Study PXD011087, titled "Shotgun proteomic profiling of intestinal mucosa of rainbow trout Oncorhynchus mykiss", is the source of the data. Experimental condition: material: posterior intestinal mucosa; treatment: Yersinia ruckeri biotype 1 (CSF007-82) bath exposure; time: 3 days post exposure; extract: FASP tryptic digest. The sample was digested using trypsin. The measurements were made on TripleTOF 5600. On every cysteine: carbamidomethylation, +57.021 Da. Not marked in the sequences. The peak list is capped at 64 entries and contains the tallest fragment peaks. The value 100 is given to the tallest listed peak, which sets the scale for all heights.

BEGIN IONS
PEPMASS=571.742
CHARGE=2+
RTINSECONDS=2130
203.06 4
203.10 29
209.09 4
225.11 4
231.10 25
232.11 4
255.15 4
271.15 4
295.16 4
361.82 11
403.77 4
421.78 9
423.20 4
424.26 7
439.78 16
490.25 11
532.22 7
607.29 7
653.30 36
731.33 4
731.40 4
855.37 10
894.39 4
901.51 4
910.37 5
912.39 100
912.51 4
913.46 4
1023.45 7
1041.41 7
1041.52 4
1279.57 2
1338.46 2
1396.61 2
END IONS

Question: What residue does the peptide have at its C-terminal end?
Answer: Arginine (R).

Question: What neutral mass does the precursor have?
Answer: The neutral mass is 1141.469 Da, from (m/z − 1.00728) × 2.

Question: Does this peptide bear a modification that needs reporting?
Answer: No modifications to list.

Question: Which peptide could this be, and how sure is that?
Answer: TEGSDYWER
Reliability: 0.98

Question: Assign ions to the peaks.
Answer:
203.10: a2
231.10: b2
653.30: y4
855.37: y6
894.39: y7-H2O
912.39: y7
1041.41: y8

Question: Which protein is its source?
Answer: Major histocompatibility complex class I (UBA, Q5FBU0), residues 71 to 79 (shared; other genes: 3).